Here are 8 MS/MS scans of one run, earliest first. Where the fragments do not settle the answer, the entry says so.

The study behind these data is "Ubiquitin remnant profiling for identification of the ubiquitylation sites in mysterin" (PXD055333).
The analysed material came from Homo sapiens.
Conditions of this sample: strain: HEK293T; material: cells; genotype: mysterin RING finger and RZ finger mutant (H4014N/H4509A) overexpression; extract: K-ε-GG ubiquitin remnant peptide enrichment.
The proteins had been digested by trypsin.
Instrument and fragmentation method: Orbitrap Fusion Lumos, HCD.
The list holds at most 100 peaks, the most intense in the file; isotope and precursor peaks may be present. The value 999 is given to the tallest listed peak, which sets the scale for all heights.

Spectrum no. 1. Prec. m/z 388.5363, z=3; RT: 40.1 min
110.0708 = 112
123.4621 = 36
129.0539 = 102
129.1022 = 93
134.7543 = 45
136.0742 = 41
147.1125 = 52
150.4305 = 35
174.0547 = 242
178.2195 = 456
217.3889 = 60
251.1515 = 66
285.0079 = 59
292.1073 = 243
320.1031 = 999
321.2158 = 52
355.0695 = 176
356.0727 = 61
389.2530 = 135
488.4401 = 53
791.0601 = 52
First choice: unassigned

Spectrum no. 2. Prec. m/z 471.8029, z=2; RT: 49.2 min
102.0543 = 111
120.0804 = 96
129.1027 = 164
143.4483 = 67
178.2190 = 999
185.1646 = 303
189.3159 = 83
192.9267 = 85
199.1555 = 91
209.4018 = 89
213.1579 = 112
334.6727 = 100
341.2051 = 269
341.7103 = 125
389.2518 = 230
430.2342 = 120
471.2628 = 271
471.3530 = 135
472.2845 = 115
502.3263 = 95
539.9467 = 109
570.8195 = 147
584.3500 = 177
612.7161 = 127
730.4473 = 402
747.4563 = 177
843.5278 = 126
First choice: VLDILK(gg)K
Estimated confidence: 75%
Ions assigned: y2+ 389.2518; y3+ 502.3263; y5+ 730.4473; y6+ 843.5278; b2+ 213.1579; y1-H2O+ 129.1027; a2+ 185.1646

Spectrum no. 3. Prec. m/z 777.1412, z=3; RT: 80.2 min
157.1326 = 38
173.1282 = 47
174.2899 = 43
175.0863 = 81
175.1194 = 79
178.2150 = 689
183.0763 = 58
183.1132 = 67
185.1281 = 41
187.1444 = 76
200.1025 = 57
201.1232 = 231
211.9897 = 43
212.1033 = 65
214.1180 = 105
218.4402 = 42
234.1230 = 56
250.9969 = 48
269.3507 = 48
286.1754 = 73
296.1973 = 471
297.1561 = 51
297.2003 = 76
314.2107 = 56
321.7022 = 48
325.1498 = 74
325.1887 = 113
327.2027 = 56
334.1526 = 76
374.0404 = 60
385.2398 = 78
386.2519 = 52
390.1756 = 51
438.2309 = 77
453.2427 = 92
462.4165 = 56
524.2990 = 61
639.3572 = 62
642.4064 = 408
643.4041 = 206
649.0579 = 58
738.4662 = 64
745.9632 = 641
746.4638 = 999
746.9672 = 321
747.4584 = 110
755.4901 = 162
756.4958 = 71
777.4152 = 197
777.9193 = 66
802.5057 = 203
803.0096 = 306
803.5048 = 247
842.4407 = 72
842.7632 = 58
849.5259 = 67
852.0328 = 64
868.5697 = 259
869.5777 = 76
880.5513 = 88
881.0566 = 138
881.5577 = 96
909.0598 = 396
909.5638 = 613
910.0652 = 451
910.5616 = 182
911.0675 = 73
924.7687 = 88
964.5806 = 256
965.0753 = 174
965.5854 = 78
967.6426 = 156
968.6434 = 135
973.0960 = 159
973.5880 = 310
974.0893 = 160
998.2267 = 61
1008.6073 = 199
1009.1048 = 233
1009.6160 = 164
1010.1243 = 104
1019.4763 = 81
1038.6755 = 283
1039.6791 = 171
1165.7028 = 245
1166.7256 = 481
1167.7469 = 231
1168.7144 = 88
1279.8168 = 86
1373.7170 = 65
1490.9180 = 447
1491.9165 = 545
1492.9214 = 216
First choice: not identified

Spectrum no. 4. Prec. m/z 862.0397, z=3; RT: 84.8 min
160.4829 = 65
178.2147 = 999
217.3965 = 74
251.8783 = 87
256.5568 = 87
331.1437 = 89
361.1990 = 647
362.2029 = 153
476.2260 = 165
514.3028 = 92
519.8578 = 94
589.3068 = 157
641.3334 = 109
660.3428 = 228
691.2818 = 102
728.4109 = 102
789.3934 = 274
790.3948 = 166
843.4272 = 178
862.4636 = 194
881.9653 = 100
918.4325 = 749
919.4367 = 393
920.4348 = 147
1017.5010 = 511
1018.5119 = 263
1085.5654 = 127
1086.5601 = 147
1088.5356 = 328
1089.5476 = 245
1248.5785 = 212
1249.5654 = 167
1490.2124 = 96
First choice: unassigned

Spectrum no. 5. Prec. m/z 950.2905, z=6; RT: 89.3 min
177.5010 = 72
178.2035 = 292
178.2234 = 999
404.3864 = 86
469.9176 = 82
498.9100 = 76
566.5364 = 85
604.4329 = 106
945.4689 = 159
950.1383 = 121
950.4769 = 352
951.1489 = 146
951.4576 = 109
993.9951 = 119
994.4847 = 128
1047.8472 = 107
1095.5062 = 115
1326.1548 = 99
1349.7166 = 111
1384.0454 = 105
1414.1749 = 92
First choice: no peptide assigned

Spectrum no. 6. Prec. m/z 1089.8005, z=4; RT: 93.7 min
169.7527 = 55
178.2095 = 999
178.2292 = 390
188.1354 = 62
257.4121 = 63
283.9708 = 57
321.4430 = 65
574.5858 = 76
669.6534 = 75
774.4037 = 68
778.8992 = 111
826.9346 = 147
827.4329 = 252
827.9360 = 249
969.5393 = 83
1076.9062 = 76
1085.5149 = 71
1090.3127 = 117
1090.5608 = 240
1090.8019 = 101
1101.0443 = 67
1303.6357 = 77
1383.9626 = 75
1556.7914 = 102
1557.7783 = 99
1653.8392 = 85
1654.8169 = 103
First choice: unknown

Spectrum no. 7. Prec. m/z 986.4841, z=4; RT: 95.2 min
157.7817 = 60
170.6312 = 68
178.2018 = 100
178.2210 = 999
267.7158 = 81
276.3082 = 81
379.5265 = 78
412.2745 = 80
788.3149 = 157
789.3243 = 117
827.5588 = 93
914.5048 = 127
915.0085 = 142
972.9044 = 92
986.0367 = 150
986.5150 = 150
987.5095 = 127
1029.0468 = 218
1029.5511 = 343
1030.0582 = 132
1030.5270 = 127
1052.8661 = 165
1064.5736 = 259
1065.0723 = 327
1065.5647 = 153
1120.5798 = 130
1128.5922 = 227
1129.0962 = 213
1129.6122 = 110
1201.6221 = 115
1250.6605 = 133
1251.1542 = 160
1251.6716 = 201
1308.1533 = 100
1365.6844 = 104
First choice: not identified

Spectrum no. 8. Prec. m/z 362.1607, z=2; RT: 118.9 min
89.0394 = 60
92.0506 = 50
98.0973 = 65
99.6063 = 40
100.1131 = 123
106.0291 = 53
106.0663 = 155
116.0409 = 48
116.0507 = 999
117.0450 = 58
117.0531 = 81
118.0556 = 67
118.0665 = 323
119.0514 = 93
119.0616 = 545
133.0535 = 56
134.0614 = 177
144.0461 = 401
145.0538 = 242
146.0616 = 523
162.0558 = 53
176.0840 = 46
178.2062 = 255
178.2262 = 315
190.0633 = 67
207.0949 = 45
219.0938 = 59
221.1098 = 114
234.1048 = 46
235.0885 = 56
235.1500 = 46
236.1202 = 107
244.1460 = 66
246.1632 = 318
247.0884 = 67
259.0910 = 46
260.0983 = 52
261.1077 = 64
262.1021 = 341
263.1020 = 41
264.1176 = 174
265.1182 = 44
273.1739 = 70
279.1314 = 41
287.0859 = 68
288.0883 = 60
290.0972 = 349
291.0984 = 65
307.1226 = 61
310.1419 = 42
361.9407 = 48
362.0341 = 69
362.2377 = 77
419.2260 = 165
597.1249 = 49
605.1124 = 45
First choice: none found